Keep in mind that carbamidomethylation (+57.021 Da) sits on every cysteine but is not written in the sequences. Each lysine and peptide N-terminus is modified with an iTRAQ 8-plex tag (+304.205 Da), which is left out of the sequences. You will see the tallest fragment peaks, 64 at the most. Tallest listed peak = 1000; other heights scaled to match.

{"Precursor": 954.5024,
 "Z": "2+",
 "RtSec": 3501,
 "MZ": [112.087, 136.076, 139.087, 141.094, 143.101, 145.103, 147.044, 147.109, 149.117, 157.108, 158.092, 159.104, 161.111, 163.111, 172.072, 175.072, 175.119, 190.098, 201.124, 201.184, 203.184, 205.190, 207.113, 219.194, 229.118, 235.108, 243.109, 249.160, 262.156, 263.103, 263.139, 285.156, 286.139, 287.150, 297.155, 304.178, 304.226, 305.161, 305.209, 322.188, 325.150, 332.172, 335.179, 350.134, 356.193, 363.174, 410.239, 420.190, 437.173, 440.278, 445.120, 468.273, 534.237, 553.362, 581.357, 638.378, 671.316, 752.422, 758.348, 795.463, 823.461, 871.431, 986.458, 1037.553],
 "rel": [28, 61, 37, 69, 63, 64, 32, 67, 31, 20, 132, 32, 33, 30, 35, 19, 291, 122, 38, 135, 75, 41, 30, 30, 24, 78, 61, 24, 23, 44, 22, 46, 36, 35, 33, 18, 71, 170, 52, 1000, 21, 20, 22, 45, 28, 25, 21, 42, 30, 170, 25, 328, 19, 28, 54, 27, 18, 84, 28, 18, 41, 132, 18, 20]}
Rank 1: YLGNAVDLSSFDFR [probable]
Mods: only the fixed ones; Formula: C80[13C]7H130N21[15N]O26; Precursor mass error: +8.9 ppm; Intensity explained: 73%; Bonds covered: 11 of 13; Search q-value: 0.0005; Neutral mass: 1906.990 Da; Order not shown by the fragments: S10-D12
Ion assignments: 322.188 -> y2; 468.273 -> b1; 175.119 -> y1; 440.278 -> a1; 305.161 -> y2-NH3; 158.092 -> y1-NH3; 871.431 -> y7; 752.422 -> b4; 235.108 -> internal SF; 136.076 -> imm Y; 243.109 -> internal GNA; 581.357 -> b2; 305.209 -> whole tag; 285.156 -> internal LGN; 350.134 -> internal SFD; 263.103 -> internal FD; 420.190 -> y3-NH3; 823.461 -> b5; 201.124 -> internal LS; 286.139 -> internal AVD; 172.072 -> internal GN; 437.173 -> internal SSFD; 207.113 -> internal SF-CO; 553.362 -> a2; 356.193 -> internal LGNA; 758.348 -> y6; 112.087 -> imm R-NH3; 638.378 -> b3; 229.118 -> internal DL; 157.108 -> y1-H2O; 1037.553 -> b7; 175.072 -> internal SS; 671.316 -> y5; 986.458 -> y8; 304.178 -> y2-H2O; 795.463 -> a5

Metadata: The material is from Rattus rattus. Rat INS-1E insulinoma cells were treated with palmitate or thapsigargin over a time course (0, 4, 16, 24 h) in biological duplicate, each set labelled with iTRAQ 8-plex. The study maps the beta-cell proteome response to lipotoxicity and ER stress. Conditions of this sample: material: INS-1E insulinoma cells; strain: INS-1E. Enzyme: trypsin. Fragmentation was carried out by HCD, with LTQ Orbitrap Velos as the instrument.